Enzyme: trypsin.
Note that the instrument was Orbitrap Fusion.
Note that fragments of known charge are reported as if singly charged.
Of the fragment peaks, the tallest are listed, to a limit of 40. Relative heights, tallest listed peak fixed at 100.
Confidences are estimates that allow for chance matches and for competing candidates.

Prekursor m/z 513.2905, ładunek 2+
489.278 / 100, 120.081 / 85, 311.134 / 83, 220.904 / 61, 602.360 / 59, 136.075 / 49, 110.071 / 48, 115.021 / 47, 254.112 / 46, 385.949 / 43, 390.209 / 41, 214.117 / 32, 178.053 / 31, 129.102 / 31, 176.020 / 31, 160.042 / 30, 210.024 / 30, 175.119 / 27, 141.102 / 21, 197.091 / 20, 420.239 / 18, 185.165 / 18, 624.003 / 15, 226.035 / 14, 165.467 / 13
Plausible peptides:
1. VN(-nh3)GGLLVQSR - 60%
Observed mass: 1024.566 Da
Identified fragments:
175.119,y1
197.091,b2
254.112,b3
311.134,b4
390.209,y3
489.278,y4
602.360,y5